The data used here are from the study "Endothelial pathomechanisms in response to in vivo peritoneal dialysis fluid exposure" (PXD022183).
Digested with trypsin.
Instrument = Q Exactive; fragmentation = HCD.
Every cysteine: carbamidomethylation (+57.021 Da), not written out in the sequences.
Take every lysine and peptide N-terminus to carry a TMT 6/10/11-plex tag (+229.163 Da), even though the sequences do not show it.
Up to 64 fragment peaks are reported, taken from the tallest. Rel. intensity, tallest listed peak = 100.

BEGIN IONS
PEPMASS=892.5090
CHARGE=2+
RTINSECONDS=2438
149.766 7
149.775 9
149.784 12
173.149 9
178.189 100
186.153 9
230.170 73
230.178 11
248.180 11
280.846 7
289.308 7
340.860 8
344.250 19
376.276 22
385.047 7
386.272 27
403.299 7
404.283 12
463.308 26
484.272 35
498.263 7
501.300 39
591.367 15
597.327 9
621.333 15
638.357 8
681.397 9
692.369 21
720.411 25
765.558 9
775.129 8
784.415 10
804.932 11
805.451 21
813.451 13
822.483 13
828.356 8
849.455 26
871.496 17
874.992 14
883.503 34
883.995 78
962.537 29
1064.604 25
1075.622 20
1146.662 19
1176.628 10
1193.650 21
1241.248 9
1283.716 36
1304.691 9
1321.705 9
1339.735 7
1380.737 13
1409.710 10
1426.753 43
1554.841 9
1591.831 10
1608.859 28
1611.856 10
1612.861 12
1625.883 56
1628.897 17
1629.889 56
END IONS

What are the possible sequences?
RDHALLEEQSK
Assignment confidence: almost certain
Runners-up: none

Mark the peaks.
884.00	parent-NH3(2+)
230.17	tag ion
501.30	b2
1283.72	y9
484.27	b2-NH3
883.50	parent-H2O(2+)
962.54	y6
386.27	b1
849.46	y5
463.31	y2
1064.60	b7
720.41	y4
376.28	y1
1193.65	b8
805.45	b5-NH3
692.37	b4-NH3
1075.62	y7
1146.66	y8
621.33	b3-NH3
591.37	y3
1380.74	y10-H2O
822.48	b5
1176.63	b8-NH3
1304.69	b9-NH3
1321.71	b9
597.33	b8(2+)
638.36	b3

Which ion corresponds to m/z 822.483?
The ion observed at m/z 822.483 is b5. It represents the first 5 residues (RDHAL), charge 1+.